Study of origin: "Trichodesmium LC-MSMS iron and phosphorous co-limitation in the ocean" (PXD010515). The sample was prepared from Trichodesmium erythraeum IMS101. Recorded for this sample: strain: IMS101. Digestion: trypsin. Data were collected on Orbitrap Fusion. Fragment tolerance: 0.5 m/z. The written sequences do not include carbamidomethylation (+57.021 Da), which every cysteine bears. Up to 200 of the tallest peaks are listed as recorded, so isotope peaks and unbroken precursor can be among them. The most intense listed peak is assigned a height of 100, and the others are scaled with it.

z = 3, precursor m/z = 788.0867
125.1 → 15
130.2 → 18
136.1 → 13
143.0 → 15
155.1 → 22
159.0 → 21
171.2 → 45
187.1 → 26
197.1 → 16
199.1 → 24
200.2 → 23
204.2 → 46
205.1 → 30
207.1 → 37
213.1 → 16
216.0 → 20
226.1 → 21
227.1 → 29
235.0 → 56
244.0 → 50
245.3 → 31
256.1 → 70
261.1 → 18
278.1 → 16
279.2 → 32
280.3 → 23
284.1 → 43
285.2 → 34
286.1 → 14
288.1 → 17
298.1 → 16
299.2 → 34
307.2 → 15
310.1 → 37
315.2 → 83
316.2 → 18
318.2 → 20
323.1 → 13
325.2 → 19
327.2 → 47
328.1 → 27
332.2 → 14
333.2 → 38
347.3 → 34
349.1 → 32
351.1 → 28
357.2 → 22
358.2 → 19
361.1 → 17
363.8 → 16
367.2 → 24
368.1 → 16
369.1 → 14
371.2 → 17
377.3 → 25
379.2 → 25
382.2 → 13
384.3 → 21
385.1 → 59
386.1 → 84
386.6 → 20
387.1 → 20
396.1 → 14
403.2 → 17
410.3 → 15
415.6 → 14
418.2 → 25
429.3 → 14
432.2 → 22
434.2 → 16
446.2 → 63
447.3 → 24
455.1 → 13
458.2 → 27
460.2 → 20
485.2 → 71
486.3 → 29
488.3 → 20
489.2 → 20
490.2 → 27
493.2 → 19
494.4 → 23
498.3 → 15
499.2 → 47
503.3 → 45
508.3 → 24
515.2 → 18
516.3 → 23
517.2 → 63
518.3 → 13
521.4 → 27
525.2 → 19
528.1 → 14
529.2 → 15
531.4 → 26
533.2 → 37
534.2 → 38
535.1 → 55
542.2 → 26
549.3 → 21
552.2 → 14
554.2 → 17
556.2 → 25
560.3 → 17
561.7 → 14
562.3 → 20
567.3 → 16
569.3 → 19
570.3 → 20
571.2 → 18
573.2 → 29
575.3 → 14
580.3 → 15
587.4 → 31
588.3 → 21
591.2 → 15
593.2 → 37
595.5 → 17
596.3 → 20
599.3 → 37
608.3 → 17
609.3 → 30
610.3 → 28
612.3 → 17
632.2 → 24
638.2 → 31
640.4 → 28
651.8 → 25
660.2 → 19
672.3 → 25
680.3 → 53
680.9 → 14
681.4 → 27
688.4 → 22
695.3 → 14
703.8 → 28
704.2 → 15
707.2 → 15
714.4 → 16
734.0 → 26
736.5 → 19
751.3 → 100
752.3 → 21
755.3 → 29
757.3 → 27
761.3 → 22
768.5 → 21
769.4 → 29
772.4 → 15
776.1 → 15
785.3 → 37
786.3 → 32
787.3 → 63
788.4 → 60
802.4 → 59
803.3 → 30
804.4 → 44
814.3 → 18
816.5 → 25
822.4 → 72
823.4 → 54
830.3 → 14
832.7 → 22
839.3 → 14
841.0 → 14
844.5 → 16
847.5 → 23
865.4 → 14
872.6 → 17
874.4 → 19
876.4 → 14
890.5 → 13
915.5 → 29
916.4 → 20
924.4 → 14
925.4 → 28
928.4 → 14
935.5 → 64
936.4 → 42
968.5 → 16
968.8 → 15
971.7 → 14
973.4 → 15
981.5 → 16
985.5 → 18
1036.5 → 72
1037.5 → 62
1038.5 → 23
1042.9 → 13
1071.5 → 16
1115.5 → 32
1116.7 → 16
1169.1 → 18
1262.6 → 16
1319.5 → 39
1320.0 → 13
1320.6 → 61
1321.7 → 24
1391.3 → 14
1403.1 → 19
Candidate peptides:
- NEAAVLGFIGAPWTLAAYAIEGK (secure, 99%)
PTMs: none; Molecular formula: C111H168N26O31; Mass error: +0.6 ppm; Matched intensity: 23%; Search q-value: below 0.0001; Protein's organism: Trichodesmium erythraeum; Neutral mass: 2361.238 Da; Residues whose order the peaks leave open: N1-E2, L6-F8, G10-A11, P12-W13, G22-K23
Assignments: 136.1 is imm. Y; 159.0 is imm. W; 204.2 is y2; 244.0 is b2; 298.1 is b3-17; 315.2 is b3; 333.2 is y3; 386.1 is b4; 446.2 is y4; 447.3 is y4 13C; 485.2 is b5; 486.3 is b5 13C; 517.2 is y5; 518.3 is y5 13C; 580.3 is b6-18; 680.3 is y6; 714.4 is b14^2; 751.3 is y7; 752.3 is y7 13C; 802.4 is b8; 803.3 is b8 13C; 822.4 is y8; 915.5 is b9; 916.4 is b9 13C; 935.5 is y9; 936.4 is y9 13C; 1036.5 is y10; 1319.5 is y12